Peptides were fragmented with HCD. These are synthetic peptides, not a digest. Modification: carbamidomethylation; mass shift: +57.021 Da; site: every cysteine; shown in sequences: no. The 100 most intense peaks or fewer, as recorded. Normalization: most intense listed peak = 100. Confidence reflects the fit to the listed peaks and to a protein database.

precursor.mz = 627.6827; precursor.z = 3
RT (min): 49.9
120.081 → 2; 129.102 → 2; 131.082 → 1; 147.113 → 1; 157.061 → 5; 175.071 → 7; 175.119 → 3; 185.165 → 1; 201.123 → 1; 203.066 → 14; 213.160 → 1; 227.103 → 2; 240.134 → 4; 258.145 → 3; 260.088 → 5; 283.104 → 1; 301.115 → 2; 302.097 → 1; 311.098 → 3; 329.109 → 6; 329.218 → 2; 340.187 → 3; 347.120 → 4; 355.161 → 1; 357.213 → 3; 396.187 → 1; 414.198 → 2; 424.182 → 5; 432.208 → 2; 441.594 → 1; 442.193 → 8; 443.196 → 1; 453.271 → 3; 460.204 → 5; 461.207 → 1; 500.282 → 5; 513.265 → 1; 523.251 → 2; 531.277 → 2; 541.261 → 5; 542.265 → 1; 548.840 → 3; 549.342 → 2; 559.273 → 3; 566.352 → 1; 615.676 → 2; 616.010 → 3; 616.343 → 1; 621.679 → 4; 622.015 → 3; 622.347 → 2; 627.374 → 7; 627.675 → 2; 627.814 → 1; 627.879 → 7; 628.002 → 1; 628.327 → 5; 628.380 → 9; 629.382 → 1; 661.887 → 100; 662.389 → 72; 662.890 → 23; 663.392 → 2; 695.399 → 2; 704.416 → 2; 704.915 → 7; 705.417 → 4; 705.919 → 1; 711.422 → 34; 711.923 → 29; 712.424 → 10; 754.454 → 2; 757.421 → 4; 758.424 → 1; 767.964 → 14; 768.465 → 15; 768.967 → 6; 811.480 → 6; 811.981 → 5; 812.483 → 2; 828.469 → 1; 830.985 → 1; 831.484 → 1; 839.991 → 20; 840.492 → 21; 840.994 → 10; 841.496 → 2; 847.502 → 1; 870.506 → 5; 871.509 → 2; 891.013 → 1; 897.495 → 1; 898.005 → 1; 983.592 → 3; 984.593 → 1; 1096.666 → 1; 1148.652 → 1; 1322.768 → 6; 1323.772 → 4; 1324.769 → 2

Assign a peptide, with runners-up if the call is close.
SDGSLVPELLLEKPLDR
Estimated confidence: 0.99

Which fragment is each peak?
a2 at 175.071, y1 at 175.119, int LV-CO at 185.165, int SL at 201.123, b2 at 203.066, int LV at 213.160, int PE at 227.103, int EK-H2O at 240.134, int EK at 258.145, b3 at 260.088, b4-H2O at 329.109, int PEL at 340.187, b4 at 347.120, int GSLV at 357.213, a5 at 432.208, b5-H2O at 442.193, b5-H2O isotope at 443.196, int PELL at 453.271, b5 at 460.204, b5 isotope at 461.207, y4 at 500.282, a6 at 531.277, b6-H2O at 541.261, b6-H2O isotope at 542.265, y9++ at 548.840, y9++ isotope at 549.342, b6 at 559.273, int PELLL at 566.352, parent-H2O+++ at 621.679, parent-H2O+++ isotope at 622.015, parent-H2O+++ 2nd isotope at 622.347, y11++ at 661.887, y11++ isotope at 662.389, y11++ 2nd isotope at 662.890, y11++ 3rd isotope at 663.392, int PELLLE at 695.399, y12++ at 711.422, y12++ isotope at 711.923, y12++ 2nd isotope at 712.424, y6 at 757.421, y6 isotope at 758.424, y13++ at 767.964, y13++ isotope at 768.465, y13++ 2nd isotope at 768.967, y14++ at 811.480, y14++ isotope at 811.981, y14++ 2nd isotope at 812.483, y15-H2O++ at 830.985, y15-H2O++ isotope at 831.484, y15++ at 839.991, y15++ isotope at 840.492, y15++ 2nd isotope at 840.994, y15++ 3rd isotope at 841.496, y7 at 870.506, y7 isotope at 871.509, y8 at 983.592, y8 isotope at 984.593, y9 at 1096.666, y11 at 1322.768, y11 isotope at 1323.772, y11 2nd isotope at 1324.769

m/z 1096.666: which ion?
What appears at m/z 1096.666 is y9, namely the last 9 residues (LLLEKPLDR), charge 1+.

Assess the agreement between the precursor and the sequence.
By calculation the m/z is 627.6824, which means an error of +0.4 ppm.

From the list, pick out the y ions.
y1, y4, y6, y7, y8, y9, y11, y12, y13, y14 and y15.